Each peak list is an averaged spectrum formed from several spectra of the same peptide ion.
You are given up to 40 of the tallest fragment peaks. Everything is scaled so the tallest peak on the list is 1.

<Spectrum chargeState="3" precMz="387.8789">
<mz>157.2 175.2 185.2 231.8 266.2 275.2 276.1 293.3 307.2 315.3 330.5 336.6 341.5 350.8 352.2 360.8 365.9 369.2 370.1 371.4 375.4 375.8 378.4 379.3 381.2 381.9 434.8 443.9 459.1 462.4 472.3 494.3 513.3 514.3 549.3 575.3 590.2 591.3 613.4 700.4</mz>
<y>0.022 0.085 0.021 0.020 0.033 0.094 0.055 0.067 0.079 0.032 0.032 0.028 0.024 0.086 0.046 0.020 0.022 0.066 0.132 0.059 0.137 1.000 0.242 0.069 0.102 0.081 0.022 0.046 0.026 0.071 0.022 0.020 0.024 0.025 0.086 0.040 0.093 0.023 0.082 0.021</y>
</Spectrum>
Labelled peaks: y1 +R 175.2, y3 +VT 375.4, y4 +S 462.4, y5 +S 549.3, y5^2+ 275.2, b4 514.3, b5 +V 613.4, b5^2+ 307.2, b6 +S 700.4, b6^2+ 350.8, b8^2+ +SV 443.9, b9^2+ +T 494.3, y1-18 157.2, p-18^3+ 381.9
Candidates:
  LRDEVSSVTR (99%)
PTMs: none
Formula: C47H84N16O18
Matched intensity: 29%
Bonds covered: 6 of 9
Species: Schizosaccharomyces pombe

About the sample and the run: Organism(s): Schizosaccharomyces pombe. Fragmentation by CID. Low-resolution MS/MS; allow 0.5 m/z on fragment masses.